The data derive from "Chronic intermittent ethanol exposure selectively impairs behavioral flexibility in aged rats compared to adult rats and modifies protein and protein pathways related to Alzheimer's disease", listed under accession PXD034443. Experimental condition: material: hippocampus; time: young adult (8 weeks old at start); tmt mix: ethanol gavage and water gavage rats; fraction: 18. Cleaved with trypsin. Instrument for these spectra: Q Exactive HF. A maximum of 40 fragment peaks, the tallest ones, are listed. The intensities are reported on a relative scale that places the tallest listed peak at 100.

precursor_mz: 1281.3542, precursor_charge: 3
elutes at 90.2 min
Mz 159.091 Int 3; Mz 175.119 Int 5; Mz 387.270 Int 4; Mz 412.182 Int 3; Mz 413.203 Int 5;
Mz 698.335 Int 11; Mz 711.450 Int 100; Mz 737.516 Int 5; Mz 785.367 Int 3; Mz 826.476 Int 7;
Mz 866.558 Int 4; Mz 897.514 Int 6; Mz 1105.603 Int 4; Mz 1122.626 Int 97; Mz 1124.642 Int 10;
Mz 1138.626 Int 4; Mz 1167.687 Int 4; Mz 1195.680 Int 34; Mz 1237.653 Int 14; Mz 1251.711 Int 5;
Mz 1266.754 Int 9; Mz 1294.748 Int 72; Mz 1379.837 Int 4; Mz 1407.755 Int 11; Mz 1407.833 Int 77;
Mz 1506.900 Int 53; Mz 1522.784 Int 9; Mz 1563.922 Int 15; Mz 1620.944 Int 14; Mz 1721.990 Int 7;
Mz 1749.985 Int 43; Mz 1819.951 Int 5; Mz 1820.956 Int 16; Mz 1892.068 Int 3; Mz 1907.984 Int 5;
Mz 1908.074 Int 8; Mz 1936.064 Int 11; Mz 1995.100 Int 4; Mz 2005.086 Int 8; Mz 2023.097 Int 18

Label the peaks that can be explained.
159.091,imm W
175.119,y1
387.270,y3
412.182,int. DPQA
413.203,int. PSLD
711.450,y6
737.516,b1
826.476,y7
866.558,b2
897.514,y8
1105.603,y10-NH3
1122.626,y10
1124.642,b4
1167.687,a5
1195.680,b5
1237.653,y11
1266.754,a6
1294.748,b6
1379.837,a7
1407.755,y13
1407.833,b7
1506.900,b8
1522.784,y14
1563.922,b9
1620.944,b10
1721.990,a11
1749.985,b11
1819.951,y17
1908.074,a12
1936.064,b12
1995.100,a13
2005.086,b13-H2O
2023.097,b13

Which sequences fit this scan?
[TMTpro]-K[TMTpro]EEEAVLVGGEWSPSLDGLDPQADPQVLVR
Confidence in the match: 99%

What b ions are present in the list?
b1, b2, b4, b5, b6, b7, b8, b9, b10, b11, b12 and b13.

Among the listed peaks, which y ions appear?
y1, y3, y6, y7, y8, y10, y11, y13, y14 and y17.